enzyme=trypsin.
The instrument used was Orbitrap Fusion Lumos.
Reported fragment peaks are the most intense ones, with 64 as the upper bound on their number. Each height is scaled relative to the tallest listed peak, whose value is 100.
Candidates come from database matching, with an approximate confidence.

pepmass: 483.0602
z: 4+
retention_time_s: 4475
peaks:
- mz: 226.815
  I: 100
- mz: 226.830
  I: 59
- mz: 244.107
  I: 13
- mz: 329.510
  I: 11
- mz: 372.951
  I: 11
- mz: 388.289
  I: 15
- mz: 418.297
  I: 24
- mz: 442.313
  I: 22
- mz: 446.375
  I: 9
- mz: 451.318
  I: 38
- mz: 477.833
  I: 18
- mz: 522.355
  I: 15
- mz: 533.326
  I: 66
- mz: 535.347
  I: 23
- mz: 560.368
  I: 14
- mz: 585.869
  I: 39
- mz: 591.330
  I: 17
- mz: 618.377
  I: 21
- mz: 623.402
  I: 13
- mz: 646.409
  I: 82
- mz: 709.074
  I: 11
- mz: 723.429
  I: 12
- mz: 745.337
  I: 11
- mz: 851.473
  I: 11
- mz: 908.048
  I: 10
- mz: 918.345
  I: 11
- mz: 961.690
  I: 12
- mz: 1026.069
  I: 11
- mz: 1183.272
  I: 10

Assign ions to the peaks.
451.318: y1; 442.313: y2^2; 477.833: y3^2; 535.347: y4^2; 585.869: y5^2; 418.297: b1; 533.326: b2; 646.409: b3

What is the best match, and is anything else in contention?
* [TMTpro]-LDLLTDAK[TMTpro]K[TMTpro], 99%

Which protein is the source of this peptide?
Putative solute-binding periplasmic protein of ABC transport (ssuA, Q6MJM3), residues 330 to 338.

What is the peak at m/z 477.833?
m/z 477.833: y3^2, the last 3 residues (AKK), charge 2+.

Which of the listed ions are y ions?
y1, y2, y3, y4 and y5.